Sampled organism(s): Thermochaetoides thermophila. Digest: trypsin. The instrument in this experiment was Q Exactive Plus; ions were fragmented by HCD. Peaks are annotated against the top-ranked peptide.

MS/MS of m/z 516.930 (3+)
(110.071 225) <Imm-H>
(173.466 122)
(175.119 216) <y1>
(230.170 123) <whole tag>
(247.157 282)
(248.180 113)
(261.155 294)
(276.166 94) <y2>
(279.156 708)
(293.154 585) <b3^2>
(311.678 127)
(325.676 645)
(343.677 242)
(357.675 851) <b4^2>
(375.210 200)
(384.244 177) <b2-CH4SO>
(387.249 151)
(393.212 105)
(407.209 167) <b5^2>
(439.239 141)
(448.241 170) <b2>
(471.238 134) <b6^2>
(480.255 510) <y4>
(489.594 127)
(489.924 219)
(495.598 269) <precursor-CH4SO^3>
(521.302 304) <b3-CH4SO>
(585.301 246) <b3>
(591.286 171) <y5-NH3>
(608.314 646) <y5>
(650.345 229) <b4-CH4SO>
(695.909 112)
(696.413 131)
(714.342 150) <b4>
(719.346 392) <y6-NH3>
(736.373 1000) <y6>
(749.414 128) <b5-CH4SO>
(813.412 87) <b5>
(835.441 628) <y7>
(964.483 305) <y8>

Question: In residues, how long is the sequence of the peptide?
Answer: 11 residues.

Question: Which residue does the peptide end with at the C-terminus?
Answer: R, that is, arginine.

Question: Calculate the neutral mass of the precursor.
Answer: Subtract 1.00728 from the m/z and multiply the result by 3: 1547.768 Da.

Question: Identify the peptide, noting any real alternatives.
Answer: {"[TMT6plex]-M[Oxidation]AHEVQQGFTR": "99%"}

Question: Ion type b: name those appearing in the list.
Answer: b2, b3, b4, b5 and b6.

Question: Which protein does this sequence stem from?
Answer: FAR1 domain-containing protein (CTHT_0071410, G0SFM8, Chaetomium thermophilum), residues 391 to 401.

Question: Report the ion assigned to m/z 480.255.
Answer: m/z 480.255 is due to y4, that is, the last 4 residues (GFTR), charge 1+.